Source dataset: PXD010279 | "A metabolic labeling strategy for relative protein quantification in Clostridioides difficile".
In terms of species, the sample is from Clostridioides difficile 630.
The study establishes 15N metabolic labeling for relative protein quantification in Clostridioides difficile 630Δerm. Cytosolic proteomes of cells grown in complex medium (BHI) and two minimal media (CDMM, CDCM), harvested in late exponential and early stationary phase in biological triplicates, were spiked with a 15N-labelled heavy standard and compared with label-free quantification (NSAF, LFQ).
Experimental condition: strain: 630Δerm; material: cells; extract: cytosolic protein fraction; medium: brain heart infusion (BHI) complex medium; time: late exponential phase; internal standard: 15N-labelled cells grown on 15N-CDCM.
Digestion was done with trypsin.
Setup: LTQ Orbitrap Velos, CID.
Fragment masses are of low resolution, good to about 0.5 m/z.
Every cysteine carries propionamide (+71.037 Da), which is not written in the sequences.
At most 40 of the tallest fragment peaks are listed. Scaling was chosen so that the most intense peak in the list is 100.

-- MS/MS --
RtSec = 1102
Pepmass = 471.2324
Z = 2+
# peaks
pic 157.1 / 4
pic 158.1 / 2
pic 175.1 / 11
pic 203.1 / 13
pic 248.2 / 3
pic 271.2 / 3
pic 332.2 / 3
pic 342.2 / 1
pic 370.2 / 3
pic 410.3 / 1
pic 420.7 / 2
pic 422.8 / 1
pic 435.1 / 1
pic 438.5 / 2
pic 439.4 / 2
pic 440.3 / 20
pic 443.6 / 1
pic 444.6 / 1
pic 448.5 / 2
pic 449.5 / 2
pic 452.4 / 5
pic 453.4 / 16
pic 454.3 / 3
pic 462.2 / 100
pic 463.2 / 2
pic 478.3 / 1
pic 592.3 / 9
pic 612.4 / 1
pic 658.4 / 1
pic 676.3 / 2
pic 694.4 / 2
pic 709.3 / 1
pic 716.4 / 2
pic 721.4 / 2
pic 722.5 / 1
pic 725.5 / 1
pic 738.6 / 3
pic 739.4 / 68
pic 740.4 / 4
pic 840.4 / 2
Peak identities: 248.2 y2+ +TK | 592.3 y5+ +NTE | 739.4 y6+ +F | 370.2 y6++ | 203.1 b2+ +TT | 332.2 b3-H2O+ | 175.1 a2+ | 462.2 prec-H2O++ | 740.4 y6+ isotope
Proposed sequence: TTFNTETK - near certain, 99%
Modified residues: none
Theoretical neutral mass: 940.4502 Da
Mass error: +0.1 ppm
Cleavages seen: 3 of 7
From protein: Cell wall protein cwp22 (cwp22, Q183E7)
Position in protein: 436-443
Organism: Clostridioides difficile
Observed mass: 940.450 Da
Order not shown by the fragments: N4-E6, T7-K8